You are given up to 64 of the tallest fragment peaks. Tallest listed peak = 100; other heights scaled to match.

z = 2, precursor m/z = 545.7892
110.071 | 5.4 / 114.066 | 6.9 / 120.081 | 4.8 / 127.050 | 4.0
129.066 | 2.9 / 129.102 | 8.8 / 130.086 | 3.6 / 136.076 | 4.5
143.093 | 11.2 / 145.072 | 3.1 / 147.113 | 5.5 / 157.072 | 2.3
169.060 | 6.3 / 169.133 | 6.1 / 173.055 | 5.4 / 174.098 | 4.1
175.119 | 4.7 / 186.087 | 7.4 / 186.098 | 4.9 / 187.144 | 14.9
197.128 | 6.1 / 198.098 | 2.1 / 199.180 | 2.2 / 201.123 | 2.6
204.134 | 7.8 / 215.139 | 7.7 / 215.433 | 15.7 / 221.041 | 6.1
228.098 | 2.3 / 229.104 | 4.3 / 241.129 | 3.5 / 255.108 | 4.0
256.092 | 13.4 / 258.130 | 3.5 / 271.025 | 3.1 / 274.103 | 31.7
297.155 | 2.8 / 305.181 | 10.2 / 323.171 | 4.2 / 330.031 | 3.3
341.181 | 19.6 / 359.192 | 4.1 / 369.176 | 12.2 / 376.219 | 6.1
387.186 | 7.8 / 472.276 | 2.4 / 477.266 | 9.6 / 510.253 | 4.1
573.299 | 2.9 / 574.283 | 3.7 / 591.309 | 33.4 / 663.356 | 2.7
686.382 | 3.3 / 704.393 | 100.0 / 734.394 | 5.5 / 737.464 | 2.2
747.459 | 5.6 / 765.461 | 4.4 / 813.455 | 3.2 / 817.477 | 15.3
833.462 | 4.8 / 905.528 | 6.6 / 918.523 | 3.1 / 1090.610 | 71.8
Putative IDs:
1) GDTILNTATGK (confidence 0.99)
Chemical formula: C45H79N13O18
Precursor mass error: -2.5 ppm
Share of listed intensity explained: 54%
Bonds covered: 9 of 10
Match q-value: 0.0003
Source protein: Elongation factor G 1 (fusA, P28371)
Location: 336-346
Order not shown by the fragments: G1-D2
What each peak is:
m/z 129.102: y1-H2O
m/z 130.086: y1-NH3
m/z 147.113: y1
m/z 173.055: b2
m/z 187.144: int. TI-CO
m/z 197.128: int. TI-H2O
m/z 204.134: y2
m/z 215.139: int. TI
m/z 256.092: b3-H2O
m/z 274.103: b3
m/z 305.181: y3
m/z 359.192: y4-NH3
m/z 369.176: b4-H2O
m/z 376.219: y4
m/z 387.186: b4
m/z 477.266: y5
m/z 573.299: y6-H2O
m/z 574.283: y6-NH3
m/z 591.309: y6
m/z 686.382: y7-H2O
m/z 704.393: y7
m/z 817.477: y8
m/z 918.523: y9

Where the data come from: This one is from Synechocystis sp. PCC 6803. The study combined ribosome profiling and deep proteomics to identify nested genes in the cyanobacterium Synechocystis sp. PCC 6803. FLAG-tagged proteins, including nested-gene products and their host-gene products, with sfGFP-FLAG as control, were expressed from a rhamnose-inducible plasmid and subjected to anti-FLAG co-immunoprecipitation in triplicate. Conditions of this sample: strain: PCC 6803 wild type; material: cells; genotype: wild type carrying rhamnose-inducible FLAG-tagged protein plasmid; medium: CD medium, high-density cultivation; time: 24 h after rhamnose induction; extract: anti-FLAG co-immunoprecipitation eluate. Digest: trypsin. Which instrument? Q Exactive HF. These are deconvoluted peaks, so an ion of higher charge, the precursor included, can appear at its 1+ m/z.